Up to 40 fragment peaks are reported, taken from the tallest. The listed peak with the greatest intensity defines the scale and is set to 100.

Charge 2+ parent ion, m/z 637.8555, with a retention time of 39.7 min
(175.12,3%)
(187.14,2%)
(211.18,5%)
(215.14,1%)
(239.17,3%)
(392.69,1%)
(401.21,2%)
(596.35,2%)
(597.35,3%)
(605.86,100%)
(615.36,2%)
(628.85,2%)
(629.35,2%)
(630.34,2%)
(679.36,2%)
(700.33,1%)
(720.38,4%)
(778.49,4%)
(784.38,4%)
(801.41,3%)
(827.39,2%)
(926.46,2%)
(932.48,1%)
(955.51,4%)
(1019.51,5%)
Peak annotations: 175.12 -> y1; 679.36 -> y5; 239.17 -> b2; 596.35 -> b5; 615.36 -> y5-CH4SO; 932.48 -> y7-NH3; 1019.51 -> y8-NH3; 211.18 -> a2; 605.86 -> p-CH4SO 2+; 628.85 -> p-H2O 2+; 629.35 -> p-NH3 2+
Interpretation: (+26)-VLSNRPIM(ox)FR
Posterior probability: 40%

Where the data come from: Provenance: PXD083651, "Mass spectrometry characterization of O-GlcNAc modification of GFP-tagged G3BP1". Species in the dataset: Homo sapiens and Rattus norvegicus. The sample: strain: H9c2; material: cardiomyoblast cells, GFP-Trap eluate gel band; genotype: overexpression of human EGFP-G3BP1 (adenovirus); dose: MOI 50; time: 24 h after transduction; medium: DMEM with 10% fetal bovine serum; extract: GFP-Trap pull-down, in-gel trypsin digest; fraction: gel bands a-b (~79 kDa doublet). Proteins were digested with trypsin. Note that the data were acquired on Orbitrap Fusion Lumos with HCD fragmentation.